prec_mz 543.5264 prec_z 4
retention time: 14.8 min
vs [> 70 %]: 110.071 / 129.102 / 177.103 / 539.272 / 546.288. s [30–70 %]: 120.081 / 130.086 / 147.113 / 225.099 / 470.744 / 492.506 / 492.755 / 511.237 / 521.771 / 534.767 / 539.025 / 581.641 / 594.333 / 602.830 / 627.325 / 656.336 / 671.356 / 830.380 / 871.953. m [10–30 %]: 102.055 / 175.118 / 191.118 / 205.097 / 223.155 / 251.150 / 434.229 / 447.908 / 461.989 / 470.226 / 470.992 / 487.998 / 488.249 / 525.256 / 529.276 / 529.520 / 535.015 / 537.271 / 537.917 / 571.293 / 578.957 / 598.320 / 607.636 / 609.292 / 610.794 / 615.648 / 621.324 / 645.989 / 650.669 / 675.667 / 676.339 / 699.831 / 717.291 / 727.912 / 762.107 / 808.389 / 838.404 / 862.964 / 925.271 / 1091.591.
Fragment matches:
| m/z | ion |
|---|---|
| 147.113 | y1+ |
| 434.229 | y4+ |
| 546.288 | y9++ |
| 602.830 | y10++ |
| 671.356 | y11++ |
| 447.908 | y11+++ |
| 727.912 | y12++ |
| 871.953 | y15++ |
| 581.641 | y15+++ |
| 627.325 | y16+++ |
| 470.744 | y16++++ |
| 656.336 | y17+++ |
| 492.506 | y17++++ |
| 205.097 | b2+ |
| 717.291 | b7+ |
| 830.380 | b8+ |
| 609.292 | b11++ |
| 675.667 | b18+++ |
| 129.102 | y1-H2O+ |
| 130.086 | y1-NH3+ |
| 177.103 | a2+ |
| 539.025 | precursor-H2O++++ |
| 539.272 | precursor-NH3++++ |
| 223.155 | int(LH-CO) |
| 225.099 | int(SH) |
| 251.150 | int(LH) |
| 102.055 | imm E |
| 110.071 | imm H |
| 120.081 | imm F |
| 470.992 | y16++++ iso1 |
| 492.755 | y17++++ iso1 |
Peptide: GFSHSSNLHIHQRVHTGEK
Assignment confidence: secure
Other candidates: nothing close
Modified residues: none
Formula: C93H143N33O28
Precursor neutral mass: 2170.076 Da

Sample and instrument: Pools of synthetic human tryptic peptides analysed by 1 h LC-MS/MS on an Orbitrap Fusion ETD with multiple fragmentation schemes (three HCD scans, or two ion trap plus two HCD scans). The sample: run type: standard. Precursor fragmentation: HCD. These are synthetic peptides, not a digest.